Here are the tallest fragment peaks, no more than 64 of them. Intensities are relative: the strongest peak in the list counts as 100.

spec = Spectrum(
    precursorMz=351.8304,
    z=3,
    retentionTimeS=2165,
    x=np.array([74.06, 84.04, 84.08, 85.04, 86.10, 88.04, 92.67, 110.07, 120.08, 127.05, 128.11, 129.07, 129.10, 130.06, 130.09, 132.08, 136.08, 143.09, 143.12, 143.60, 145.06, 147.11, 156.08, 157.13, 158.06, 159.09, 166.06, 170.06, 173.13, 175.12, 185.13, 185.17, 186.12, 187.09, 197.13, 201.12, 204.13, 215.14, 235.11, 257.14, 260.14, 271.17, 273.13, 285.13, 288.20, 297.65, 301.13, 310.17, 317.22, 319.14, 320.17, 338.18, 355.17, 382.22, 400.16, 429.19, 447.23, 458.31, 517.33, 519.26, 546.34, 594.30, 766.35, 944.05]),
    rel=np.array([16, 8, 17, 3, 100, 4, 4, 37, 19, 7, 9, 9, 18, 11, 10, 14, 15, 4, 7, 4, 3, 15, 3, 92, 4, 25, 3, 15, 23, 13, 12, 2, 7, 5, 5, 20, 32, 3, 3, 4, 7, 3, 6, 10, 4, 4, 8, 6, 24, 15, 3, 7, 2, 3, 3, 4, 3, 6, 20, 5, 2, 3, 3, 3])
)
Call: TWGDFHYK
Confidence: fairly confident, 90%
Monoisotopic mass: 1052.4716 Da; Explained intensity: 27%; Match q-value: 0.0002; Species: Homo sapiens; Observed mass: 1052.469 Da; Peptide ends: one end was not made by the enzyme; Order not shown by the fragments: T1-W2
Ions assigned:
74.06	y1++
84.08	imm K-NH3
88.04	imm D
110.07	imm H
120.08	imm F
129.10	y1-H2O
130.09	y1-NH3
136.08	imm Y
147.11	y1
159.09	imm W
260.14	a2
297.65	y4++
310.17	y2
355.17	y5++
400.16	internal DFH
447.23	y3
594.30	y4
766.35	y6

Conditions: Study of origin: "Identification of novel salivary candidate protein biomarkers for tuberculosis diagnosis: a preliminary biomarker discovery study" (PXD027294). Derived from Homo sapiens. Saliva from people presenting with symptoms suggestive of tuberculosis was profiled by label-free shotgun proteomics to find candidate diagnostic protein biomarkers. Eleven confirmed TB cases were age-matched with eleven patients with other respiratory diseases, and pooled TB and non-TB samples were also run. The sample: material: saliva. Protein digestion was performed with trypsin. Tandem mass spectra were obtained on Q Exactive by means of HCD fragmentation.